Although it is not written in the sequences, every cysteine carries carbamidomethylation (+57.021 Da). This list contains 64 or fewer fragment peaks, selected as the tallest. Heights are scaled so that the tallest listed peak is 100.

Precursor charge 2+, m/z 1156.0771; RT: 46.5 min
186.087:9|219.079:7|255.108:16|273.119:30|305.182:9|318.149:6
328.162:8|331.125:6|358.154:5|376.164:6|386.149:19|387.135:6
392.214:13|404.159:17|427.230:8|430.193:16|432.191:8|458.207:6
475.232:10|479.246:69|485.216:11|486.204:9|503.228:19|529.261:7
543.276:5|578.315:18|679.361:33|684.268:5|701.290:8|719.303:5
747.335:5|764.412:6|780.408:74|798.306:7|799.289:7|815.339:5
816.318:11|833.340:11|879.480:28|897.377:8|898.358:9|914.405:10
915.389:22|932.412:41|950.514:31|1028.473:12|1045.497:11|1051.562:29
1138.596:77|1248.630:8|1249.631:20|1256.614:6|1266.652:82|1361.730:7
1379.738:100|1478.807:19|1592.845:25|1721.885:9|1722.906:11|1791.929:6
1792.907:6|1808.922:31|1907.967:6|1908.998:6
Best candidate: ANSMVSENVIQSTAVTTVSSGTK
How sure: 99%
Chemical formula: C94H163N27O38S; Theoretical neutral mass: 2310.1373 Da; Explained intensity: 88%; Backbone bonds with an ion: 19 of 22; Protein match: Aminoacyl tRNA synthase complex-interacting multifunctional protein 1 (AIMP1, Q12904); Order not shown by the fragments: A1-N2, G21-K23
Fragment ions: 1379.738 y14, 1266.652 y13, 1138.596 y12, 780.408 y8, 479.246 y5, 932.412 b9, 679.361 y7, 1808.922 y18, 950.514 y10, 273.119 b3, 1051.562 y11, 879.480 y9, 1592.845 y16, 915.389 b9-NH3, 1249.631 y13-NH3, 386.149 b4-H2O, 503.228 b5, 1478.807 y15, 578.315 y6, 404.159 b4, 255.108 b3-H2O, 430.193 int(VSEN), 392.214 y4, 1028.473 b10-NH3, 816.318 b8-NH3, 833.340 b8, 485.216 b5-H2O, 1045.497 b10, 475.232 a5, 914.405 b9-H2O, 186.087 b2, 305.182 y3, 1721.885 y17, 486.204 b5-NH3, 701.290 b7-H2O, 432.191 int(NSMV), 219.079 int(SM), 1361.730 y14-H2O, 376.164 a4, 318.149 int(SMV), 387.135 b4-NH3, 331.125 int(SEN), 815.339 b8-H2O, 719.303 b7

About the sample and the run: The biological material was derived from Homo sapiens. Note that fragmentation was by HCD.